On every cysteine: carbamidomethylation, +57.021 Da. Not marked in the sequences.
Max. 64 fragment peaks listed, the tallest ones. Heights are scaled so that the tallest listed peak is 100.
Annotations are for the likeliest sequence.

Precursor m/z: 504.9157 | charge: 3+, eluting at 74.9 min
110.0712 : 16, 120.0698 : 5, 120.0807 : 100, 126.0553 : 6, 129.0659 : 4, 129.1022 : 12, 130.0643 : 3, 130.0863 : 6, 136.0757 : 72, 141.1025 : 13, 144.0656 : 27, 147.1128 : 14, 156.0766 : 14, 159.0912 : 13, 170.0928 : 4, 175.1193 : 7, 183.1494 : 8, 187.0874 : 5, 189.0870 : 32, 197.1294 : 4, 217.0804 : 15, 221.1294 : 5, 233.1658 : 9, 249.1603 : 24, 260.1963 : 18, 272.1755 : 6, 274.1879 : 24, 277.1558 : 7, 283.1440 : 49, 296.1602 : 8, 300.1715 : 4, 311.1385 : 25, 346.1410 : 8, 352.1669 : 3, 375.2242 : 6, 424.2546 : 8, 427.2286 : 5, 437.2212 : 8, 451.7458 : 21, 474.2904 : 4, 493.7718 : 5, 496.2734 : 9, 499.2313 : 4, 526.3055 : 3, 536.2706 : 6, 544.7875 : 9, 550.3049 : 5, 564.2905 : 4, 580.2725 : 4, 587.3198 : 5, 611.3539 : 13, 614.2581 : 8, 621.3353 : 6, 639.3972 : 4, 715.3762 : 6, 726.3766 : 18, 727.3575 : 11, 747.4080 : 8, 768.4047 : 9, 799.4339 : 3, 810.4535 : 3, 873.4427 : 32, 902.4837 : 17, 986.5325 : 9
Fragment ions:
y1	147.1128
y2	260.1963
y3	375.2242
y4	474.2904
y5	611.3539
y6	726.3766
y7	873.4427
y7^2+	437.2212
y8	986.5325
y8^2+	493.7718
b2	217.0804
y1-H2O	129.1022
y1-NH3	130.0863
b3-H2O	346.1410
a2	189.0870
int. YI-CO	249.1603
int. YI	277.1558
int. FY-CO	283.1440
int. FY	311.1385
int. FN(+0.98)HV	499.2313
imm H	110.0712
imm F	120.0807
imm Y	136.0757
Potential peptides:
1) DTFYIFN(+0.98)HVDIK (0.99)
Modifications: deamidation on N7; Formula: C72H101N15O21; Precursor error: -2.9 ppm; Source protein: Transmembrane 9 superfamily member 2 (Tm9sf2, P58021); Position in protein: 203-214; Organism: Mus musculus; Observed mass: 1511.725 Da

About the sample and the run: The sample under study is from Mus musculus. Nuclear/cytoplasmic protein kit extraction, sonication, acetone precipitation, trypsin digestion, DTT/IAA; nanoLC (EASY-nLC 1200, 25 cm C18, 90 min gradient) on Orbitrap Exploris 480 with FAIMS (-45/-65 V), DDA top-25 HCD. Protease for the digest: trypsin. Acquired on Orbitrap Exploris 480 with HCD.